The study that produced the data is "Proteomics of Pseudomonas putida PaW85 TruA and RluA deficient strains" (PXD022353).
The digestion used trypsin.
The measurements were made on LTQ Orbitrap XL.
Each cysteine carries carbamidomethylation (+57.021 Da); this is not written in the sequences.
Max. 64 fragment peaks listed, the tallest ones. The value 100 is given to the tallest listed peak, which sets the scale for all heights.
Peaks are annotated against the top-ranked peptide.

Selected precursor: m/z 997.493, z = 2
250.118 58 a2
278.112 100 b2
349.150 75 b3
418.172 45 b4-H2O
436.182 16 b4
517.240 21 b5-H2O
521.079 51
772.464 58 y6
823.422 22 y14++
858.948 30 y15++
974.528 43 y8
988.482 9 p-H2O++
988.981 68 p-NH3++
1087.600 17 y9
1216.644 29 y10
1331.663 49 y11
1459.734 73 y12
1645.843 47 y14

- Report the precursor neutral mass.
  M = (m/z − 1.00728) × 2 = 1992.971 Da.

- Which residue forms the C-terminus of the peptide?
  Lysine, K.

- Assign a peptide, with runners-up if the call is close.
  1. NYASVQDEISDLRDQLK, probability 99%

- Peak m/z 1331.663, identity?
  At m/z 1331.663: y11, corresponding to the last 11 residues (DEISDLRDQLK), charge 1+.

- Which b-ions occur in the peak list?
  b2, b3 and b4.

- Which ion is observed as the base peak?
  Ion: b2. m/z: 278.112. Corresponds to the first 2 residues (NY), charge 1+.

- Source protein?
  site-specific DNA-methyltransferase (adenine-specific) (hsdM, Q88DS8), residues 462 to 478.